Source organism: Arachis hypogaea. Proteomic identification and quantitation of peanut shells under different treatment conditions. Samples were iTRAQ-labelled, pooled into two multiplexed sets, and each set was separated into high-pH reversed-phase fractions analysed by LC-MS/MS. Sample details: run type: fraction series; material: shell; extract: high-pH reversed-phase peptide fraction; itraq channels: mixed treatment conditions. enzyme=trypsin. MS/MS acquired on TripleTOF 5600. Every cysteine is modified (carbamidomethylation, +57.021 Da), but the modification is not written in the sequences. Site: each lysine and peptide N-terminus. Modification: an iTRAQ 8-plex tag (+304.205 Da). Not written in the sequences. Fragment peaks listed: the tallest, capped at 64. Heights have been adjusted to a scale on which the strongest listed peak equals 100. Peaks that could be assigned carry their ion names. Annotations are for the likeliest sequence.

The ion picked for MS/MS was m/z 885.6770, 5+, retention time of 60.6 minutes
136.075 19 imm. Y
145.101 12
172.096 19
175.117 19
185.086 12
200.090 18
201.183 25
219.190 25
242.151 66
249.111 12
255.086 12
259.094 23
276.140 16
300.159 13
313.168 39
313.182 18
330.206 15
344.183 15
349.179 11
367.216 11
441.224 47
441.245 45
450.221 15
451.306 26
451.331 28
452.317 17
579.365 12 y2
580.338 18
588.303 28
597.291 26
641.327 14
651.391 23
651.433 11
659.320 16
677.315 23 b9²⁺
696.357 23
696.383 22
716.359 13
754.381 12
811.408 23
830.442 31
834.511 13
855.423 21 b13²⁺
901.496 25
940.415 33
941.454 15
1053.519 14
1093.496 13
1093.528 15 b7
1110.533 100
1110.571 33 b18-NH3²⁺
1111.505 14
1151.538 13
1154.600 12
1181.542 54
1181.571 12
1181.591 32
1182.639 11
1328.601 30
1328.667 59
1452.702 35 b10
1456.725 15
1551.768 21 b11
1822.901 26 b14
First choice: RPASN[Deamidated]M[Oxidation]DPYVVTGLLAETTLLWEPTLEAEALAAQK
Confidence in the match: 0.20
Other possibilities: GHQFYTHHPSPKPQLKANITRQGSFGNNHGR [0.05]; anything else [0.75]
Another sequence also explains some of the peaks.
Neutral mass: 4423.349 Da